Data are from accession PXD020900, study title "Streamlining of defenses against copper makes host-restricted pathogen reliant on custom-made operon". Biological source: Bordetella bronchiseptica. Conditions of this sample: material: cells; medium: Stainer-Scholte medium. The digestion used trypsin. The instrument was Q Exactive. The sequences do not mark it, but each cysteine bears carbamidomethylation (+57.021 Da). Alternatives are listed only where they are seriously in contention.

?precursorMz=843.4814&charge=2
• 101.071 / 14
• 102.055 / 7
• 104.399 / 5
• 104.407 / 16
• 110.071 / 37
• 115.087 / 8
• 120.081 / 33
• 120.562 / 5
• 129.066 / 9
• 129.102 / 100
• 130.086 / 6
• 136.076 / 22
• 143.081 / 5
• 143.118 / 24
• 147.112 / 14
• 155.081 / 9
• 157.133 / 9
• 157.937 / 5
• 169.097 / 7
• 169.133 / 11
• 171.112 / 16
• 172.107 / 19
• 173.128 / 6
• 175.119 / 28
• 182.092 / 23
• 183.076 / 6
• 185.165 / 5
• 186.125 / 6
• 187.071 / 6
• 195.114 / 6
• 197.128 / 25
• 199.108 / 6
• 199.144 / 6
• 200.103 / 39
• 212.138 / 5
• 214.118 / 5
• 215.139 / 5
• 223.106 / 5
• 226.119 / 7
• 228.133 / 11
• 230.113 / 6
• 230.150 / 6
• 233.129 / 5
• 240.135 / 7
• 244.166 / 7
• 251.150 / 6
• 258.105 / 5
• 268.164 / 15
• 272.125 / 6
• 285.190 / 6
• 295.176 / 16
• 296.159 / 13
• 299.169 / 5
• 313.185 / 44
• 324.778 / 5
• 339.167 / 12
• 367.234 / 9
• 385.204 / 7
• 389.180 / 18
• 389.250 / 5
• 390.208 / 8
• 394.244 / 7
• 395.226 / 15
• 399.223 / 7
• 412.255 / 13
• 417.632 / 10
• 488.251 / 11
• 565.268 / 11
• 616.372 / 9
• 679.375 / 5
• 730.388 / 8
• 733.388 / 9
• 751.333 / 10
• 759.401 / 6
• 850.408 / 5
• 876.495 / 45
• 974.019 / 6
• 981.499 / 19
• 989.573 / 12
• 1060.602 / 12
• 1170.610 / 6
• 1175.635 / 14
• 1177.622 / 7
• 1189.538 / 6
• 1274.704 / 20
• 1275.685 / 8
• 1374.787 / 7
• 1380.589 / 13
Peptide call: QAIVVDAIPYQVNKK (confidence 99%)
Modified residues: none
Elemental formula: C77H128N20O22
Mass error: -1.8 ppm
Matched intensity: 48%
Protein: DNA gyrase subunit A (gyrA, A0ABR4RD27)
Location: 257-271
Protein's organism: Bordetella bronchiseptica
Precursor neutral mass: 1684.948 Da
Residues whose order the peaks leave open: Q1-A2, P9-Y10, Q11-V12, N13-K14
Annotated peaks: a1 (101.071), y1-18 (129.102), y1-17 (130.086), imm. Y (136.076), y1 (147.112), a2 (172.107), b2-18 (182.092), b2-17 (183.076), b2 (200.103), a3 (285.190), b3-18 (295.176), b3-17 (296.159), b3 (313.185), int. VVDA (385.204), int. PYQ (389.180), y3 (389.250), b4-18 (394.244), b4-17 (395.226), int. VDAI (399.223), b4 (412.255), int. PYQV (488.251), y5 (616.372), b7-18 (679.375), int. PYQVNK (730.388), y7 (876.495), y8 (989.573), y9 (1060.602), y10 (1175.635), y11 (1274.704)